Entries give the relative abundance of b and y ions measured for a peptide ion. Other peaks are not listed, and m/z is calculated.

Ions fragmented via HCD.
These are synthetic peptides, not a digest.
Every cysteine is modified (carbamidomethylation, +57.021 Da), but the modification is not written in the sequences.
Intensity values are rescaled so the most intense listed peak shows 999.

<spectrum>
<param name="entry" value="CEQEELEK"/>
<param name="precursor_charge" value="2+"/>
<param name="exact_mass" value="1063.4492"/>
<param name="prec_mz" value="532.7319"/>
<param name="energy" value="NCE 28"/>
<ions>
<ion mz="147.113" h="999" label="y1"/>
<ion mz="276.155" h="167" label="y2"/>
<ion mz="290.081" h="412" label="b2"/>
<ion mz="418.139" h="148" label="b3"/>
<ion mz="647.325" h="209" label="y5"/>
<ion mz="775.383" h="674" label="y6"/>
<ion mz="904.426" h="168" label="y7"/>
</ions>
</spectrum>

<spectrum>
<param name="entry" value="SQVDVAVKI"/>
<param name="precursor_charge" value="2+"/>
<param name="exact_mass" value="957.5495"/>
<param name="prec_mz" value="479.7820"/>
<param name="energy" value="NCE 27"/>
<ions>
<ion mz="132.102" h="232" label="y1"/>
<ion mz="216.098" h="999" label="b2"/>
<ion mz="260.197" h="441" label="y2"/>
<ion mz="315.166" h="82" label="b3"/>
<ion mz="359.265" h="88" label="y3"/>
<ion mz="430.193" h="65" label="b4"/>
<ion mz="430.302" h="128" label="y4"/>
<ion mz="529.371" h="90" label="y5"/>
<ion mz="644.398" h="422" label="y6"/>
<ion mz="699.367" h="65" label="b7"/>
<ion mz="743.466" h="849" label="y7"/>
</ions>
</spectrum>

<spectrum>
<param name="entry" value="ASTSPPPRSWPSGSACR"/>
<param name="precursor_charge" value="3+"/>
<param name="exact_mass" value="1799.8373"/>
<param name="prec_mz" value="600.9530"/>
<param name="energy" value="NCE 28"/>
<ions>
<ion mz="159.076" h="34" label="b2"/>
<ion mz="175.119" h="3" label="y1"/>
<ion mz="260.124" h="7" label="b3"/>
<ion mz="347.156" h="18" label="b4"/>
<ion mz="367.666" h="39" label="y7(2+)"/>
<ion mz="444.209" h="2" label="b5"/>
<ion mz="550.240" h="14" label="y5"/>
<ion mz="582.272" h="3" label="y10(2+)"/>
<ion mz="630.799" h="52" label="y11(2+)"/>
<ion mz="637.272" h="24" label="y6"/>
<ion mz="679.325" h="335" label="y12(2+)"/>
<ion mz="727.852" h="999" label="y13(2+)"/>
<ion mz="734.325" h="62" label="y7"/>
<ion mz="771.368" h="265" label="y14(2+)"/>
<ion mz="821.891" h="115" label="y15(2+)"/>
<ion mz="865.407" h="13" label="y16(2+)"/>
<ion mz="881.448" h="3" label="b9"/>
<ion mz="1007.436" h="2" label="y9"/>
<ion mz="1067.527" h="11" label="b10"/>
</ions>
</spectrum>

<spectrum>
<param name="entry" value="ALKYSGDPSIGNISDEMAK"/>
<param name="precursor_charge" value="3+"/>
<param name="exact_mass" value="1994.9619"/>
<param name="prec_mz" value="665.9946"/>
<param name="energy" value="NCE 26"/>
<ions>
<ion mz="147.113" h="68" label="y1"/>
<ion mz="185.128" h="20" label="b2"/>
<ion mz="218.150" h="85" label="y2"/>
<ion mz="349.190" h="55" label="y3"/>
<ion mz="397.192" h="26" label="y7(2+)"/>
<ion mz="416.714" h="78" label="b8(2+)"/>
<ion mz="460.230" h="48" label="b9(2+)"/>
<ion mz="476.287" h="27" label="b4"/>
<ion mz="478.233" h="75" label="y4"/>
<ion mz="516.772" h="24" label="b10(2+)"/>
<ion mz="539.266" h="72" label="y10(2+)"/>
<ion mz="545.282" h="76" label="b11(2+)"/>
<ion mz="563.319" h="19" label="b5"/>
<ion mz="582.782" h="34" label="y11(2+)"/>
<ion mz="593.260" h="97" label="y5"/>
<ion mz="602.304" h="98" label="b12(2+)"/>
<ion mz="631.308" h="163" label="y12(2+)"/>
<ion mz="658.846" h="145" label="b13(2+)"/>
<ion mz="680.292" h="784" label="y6"/>
<ion mz="717.332" h="66" label="y14(2+)"/>
<ion mz="735.367" h="349" label="b7"/>
<ion mz="793.376" h="160" label="y7"/>
<ion mz="832.420" h="27" label="b8"/>
<ion mz="906.428" h="28" label="y17(2+)"/>
<ion mz="907.419" h="262" label="y8"/>
<ion mz="919.452" h="508" label="b9"/>
<ion mz="964.440" h="999" label="y9"/>
<ion mz="1032.536" h="94" label="b10"/>
<ion mz="1077.525" h="104" label="y10"/>
<ion mz="1089.557" h="34" label="b11"/>
<ion mz="1164.557" h="30" label="y11"/>
<ion mz="1203.600" h="115" label="b12"/>
</ions>
</spectrum>

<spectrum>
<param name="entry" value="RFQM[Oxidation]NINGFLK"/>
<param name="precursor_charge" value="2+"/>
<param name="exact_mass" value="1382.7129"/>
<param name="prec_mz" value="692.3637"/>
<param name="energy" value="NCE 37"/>
<ions>
<ion mz="147.113" h="999" label="y1"/>
<ion mz="260.197" h="634" label="y2"/>
<ion mz="304.177" h="70" label="b2"/>
<ion mz="347.160" h="80" label="b5(2+)"/>
<ion mz="403.703" h="49" label="b6(2+)"/>
<ion mz="407.265" h="66" label="y3"/>
<ion mz="432.235" h="168" label="b3"/>
<ion mz="464.287" h="177" label="y4"/>
<ion mz="489.235" h="332" label="b8(2+)"/>
<ion mz="578.330" h="86" label="y5"/>
<ion mz="579.271" h="77" label="b4"/>
<ion mz="691.414" h="23" label="y6"/>
<ion mz="693.314" h="332" label="b5"/>
<ion mz="805.457" h="41" label="y7"/>
<ion mz="806.398" h="178" label="b6"/>
<ion mz="920.441" h="100" label="b7"/>
<ion mz="977.462" h="400" label="b8"/>
<ion mz="1124.531" h="169" label="b9"/>
<ion mz="1237.615" h="27" label="b10"/>
</ions>
</spectrum>

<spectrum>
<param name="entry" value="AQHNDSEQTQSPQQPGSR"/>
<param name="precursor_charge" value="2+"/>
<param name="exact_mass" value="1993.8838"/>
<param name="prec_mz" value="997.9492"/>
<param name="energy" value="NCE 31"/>
<ions>
<ion mz="175.119" h="115" label="y1"/>
<ion mz="337.162" h="356" label="b3"/>
<ion mz="416.225" h="999" label="y4"/>
<ion mz="451.205" h="222" label="b4"/>
<ion mz="544.284" h="130" label="y5"/>
<ion mz="566.232" h="164" label="b5"/>
<ion mz="769.395" h="620" label="y7"/>
<ion mz="856.427" h="410" label="y8"/>
<ion mz="898.401" h="713" label="y16(2+)"/>
<ion mz="910.365" h="161" label="b8"/>
<ion mz="984.486" h="192" label="y9"/>
<ion mz="1085.533" h="202" label="y10"/>
<ion mz="1213.592" h="123" label="y11"/>
<ion mz="1429.667" h="165" label="y13"/>
<ion mz="1544.694" h="188" label="y14"/>
<ion mz="1658.736" h="214" label="y15"/>
</ions>
</spectrum>

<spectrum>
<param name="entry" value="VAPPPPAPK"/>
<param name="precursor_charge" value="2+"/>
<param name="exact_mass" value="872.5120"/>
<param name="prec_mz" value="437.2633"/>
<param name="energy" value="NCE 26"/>
<ions>
<ion mz="147.113" h="4" label="y1"/>
<ion mz="171.113" h="51" label="b2"/>
<ion mz="244.166" h="19" label="y2"/>
<ion mz="255.158" h="19" label="y5(2+)"/>
<ion mz="268.166" h="4" label="b3"/>
<ion mz="303.684" h="91" label="y6(2+)"/>
<ion mz="315.203" h="1" label="y3"/>
<ion mz="352.211" h="999" label="y7(2+)"/>
<ion mz="365.218" h="1" label="b4"/>
<ion mz="387.729" h="7" label="y8(2+)"/>
<ion mz="412.255" h="9" label="y4"/>
<ion mz="509.308" h="91" label="y5"/>
<ion mz="606.361" h="144" label="y6"/>
<ion mz="703.414" h="156" label="y7"/>
<ion mz="774.451" h="4" label="y8"/>
</ions>
</spectrum>